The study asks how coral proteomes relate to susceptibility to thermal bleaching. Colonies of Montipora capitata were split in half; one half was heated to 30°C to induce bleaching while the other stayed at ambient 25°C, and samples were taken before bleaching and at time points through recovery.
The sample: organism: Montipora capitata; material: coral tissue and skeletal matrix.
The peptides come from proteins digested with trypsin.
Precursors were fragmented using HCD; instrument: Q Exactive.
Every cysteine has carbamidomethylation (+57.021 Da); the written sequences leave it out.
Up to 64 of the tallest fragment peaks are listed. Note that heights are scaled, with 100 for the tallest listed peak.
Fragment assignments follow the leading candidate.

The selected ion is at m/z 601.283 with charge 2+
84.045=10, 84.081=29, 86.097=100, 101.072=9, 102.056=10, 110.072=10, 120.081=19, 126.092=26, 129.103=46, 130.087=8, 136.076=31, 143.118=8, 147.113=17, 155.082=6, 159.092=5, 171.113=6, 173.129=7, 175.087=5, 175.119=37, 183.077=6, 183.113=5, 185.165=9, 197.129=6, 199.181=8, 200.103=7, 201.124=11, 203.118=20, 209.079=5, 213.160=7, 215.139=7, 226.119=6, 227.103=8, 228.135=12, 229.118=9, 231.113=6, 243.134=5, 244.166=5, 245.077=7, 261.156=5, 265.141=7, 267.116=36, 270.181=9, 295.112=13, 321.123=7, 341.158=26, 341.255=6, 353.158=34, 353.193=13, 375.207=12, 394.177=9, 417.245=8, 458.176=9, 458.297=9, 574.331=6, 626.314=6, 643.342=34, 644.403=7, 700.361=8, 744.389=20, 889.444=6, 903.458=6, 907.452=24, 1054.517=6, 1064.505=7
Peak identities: y(1) +R at 175.119 | y(3) +IE at 417.245 | y(5) +PE at 643.342 | y(6) +T at 744.389 | y(7) +Y at 907.452 | y(8) +F at 1054.517 | b(2) +M[Oxidation]F at 295.112 | b(3) +Y at 458.176 | y(5)-NH3 at 626.314 | y(7)-H2O at 889.444 | b(2)-CH4SO at 231.113 | b(3)-CH4SO at 394.177 | a(2) at 267.116 | immonium E-H2O at 84.045 | immonium L/I at 86.097 | immonium E at 102.056 | immonium F at 120.081 | immonium Y at 136.076
Proposed peptides:
#1 M[Oxidation]FYTPEIER | 99%
Mods: oxidation on M1; Molecular formula: C54H80N12O17S; Theoretical neutral mass: 1200.5485 Da; Bond coverage: 6 of 8; Observed mass: 1200.551 Da; Residues whose order the peaks leave open: P5-E6, I7-E8